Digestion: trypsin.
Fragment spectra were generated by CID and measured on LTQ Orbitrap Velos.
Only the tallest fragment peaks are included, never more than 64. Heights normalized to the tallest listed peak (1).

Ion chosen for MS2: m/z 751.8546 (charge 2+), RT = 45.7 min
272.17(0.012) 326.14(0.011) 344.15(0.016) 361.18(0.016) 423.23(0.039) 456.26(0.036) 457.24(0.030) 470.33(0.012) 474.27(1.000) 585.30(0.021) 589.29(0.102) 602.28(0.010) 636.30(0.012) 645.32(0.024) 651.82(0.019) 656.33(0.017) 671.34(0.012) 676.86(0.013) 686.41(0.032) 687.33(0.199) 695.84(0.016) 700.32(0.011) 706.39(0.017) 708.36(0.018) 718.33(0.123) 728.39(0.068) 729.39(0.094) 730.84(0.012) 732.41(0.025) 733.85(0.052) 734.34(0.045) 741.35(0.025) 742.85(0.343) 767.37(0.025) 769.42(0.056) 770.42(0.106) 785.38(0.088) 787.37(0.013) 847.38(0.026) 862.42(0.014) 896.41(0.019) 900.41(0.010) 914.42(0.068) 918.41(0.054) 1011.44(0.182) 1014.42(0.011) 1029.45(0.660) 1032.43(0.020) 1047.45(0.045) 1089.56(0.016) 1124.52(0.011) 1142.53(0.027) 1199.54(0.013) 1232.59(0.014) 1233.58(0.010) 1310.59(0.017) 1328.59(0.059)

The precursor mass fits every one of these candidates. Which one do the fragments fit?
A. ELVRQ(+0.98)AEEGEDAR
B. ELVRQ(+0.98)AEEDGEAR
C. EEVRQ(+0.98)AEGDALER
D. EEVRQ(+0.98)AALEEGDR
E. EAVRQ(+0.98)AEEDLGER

EAVRQ(+0.98)AEEDLGER (E).

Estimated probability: 0.99
Annotated peaks:
361.18 → y(3)
474.27 → y(4)
589.29 → y(5)
718.33 → y(6)
847.38 → y(7)
918.41 → y(8)
1047.45 → y(9)
602.28 → y(10)²⁺
651.82 → y(11)²⁺
687.33 → y(12)²⁺
456.26 → b(4)
585.30 → b(5)
656.33 → b(6)
785.38 → b(7)
914.42 → b(8)
1029.45 → b(9)
1142.53 → b(10)
1328.59 → b(12)
344.15 → y(3)-NH3
457.24 → y(4)-NH3
700.32 → y(6)-H2O
900.41 → y(8)-H2O
767.37 → b(7)-H2O
896.41 → b(8)-H2O
1011.44 → b(9)-H2O
1124.52 → b(10)-H2O
1310.59 → b(12)-H2O
742.85 → parent-H2O²⁺